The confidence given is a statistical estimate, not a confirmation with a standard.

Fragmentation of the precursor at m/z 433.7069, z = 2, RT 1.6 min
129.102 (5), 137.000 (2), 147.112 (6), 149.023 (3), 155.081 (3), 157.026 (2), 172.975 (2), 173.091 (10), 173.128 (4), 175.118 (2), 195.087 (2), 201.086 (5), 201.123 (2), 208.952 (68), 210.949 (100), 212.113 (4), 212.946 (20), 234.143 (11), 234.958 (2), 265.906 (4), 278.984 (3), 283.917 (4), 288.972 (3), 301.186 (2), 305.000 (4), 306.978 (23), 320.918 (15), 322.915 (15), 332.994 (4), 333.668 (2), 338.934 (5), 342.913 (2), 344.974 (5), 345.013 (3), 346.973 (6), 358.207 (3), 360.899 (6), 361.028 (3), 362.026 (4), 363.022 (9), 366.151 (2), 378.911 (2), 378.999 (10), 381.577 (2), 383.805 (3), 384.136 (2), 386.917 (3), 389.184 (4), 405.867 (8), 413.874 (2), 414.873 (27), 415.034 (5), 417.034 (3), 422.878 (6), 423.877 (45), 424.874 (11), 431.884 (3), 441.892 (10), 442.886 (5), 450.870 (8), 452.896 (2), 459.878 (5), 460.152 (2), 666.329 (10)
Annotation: 129.102 y1-H2O, 147.112 y1, 173.091 a2, 201.086 b2, 301.186 y3, 333.668 y8^2+, 358.207 y4, 389.184 y9-H2O^2+, 666.329 y8
Peptide call: AEGGGHGPGK (0.90)
Modifications: none; Formula: C35H55N13O13; Theoretical neutral mass: 865.4042 Da; Precursor error: -5.7 ppm; Explained intensity: 8%; Backbone bonds with an ion: 4 of 9; From protein: 5'-AMP-activated protein kinase subunit beta-2 (Prkab2, Q6PAM0); Species: Mus musculus; Precursor neutral mass: 865.399 Da; Residues whose order the peaks leave open: A1-E2, G3-H6, P8-G9

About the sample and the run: Taxon: Mus musculus. Conditions of this sample: strain: C57BL/6J; material: quadriceps muscle; extract: multiplexed kinase inhibitor bead enrichment. Proteolysis was carried out with trypsin. The mass spectrometer used was Q Exactive HF, with HCD as the fragmentation method.